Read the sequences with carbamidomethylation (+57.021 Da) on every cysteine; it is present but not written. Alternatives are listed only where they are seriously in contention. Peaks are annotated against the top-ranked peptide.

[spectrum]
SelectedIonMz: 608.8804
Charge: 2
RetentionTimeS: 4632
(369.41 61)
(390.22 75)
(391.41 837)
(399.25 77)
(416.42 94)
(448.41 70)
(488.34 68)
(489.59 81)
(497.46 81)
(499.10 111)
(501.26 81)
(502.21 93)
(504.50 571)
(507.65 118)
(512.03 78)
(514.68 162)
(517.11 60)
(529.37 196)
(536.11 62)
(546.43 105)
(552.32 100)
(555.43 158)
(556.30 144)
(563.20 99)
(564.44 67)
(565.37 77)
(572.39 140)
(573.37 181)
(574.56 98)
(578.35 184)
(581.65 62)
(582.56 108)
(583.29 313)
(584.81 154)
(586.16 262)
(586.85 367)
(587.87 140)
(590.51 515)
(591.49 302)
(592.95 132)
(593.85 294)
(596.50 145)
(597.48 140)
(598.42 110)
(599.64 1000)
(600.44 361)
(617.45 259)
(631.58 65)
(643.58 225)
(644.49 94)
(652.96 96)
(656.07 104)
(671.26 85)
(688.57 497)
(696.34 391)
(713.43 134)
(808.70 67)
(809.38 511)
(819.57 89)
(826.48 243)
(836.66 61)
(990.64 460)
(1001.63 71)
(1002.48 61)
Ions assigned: y3 (391.41) | y4 (504.50) | y5 (617.45) | y6 (688.57) | y7 (819.57) | y9 (990.64) | b5 (529.37) | b7 (713.43) | b8 (826.48) | b8-H2O (808.70) | a6 (572.39) | precursor-H2O^2+ (599.64)
ID: LIGNMALLPLR(+6.02)
Match probability: 99%
PTMs: a heavy SILAC label on R11
Calculated mass: 1215.7469 Da
Bonds covered: 6 of 10
Precursor neutral mass: 1215.746 Da
Residues whose order the peaks leave open: G3-N4, P9-R11

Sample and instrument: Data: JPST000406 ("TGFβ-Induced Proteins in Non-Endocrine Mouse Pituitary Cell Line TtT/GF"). Sample: Mus musculus. Conditions of this sample: strain: TtT/GF; material: cultured cells; silac mix: vehicle (light) and SB431542 TGFβ receptor I inhibitor (heavy); fraction: fraction 18. Protease: trypsin. The spectra were recorded on LTQ Orbitrap. Fragments were measured at unit resolution, so match them within 0.5 m/z.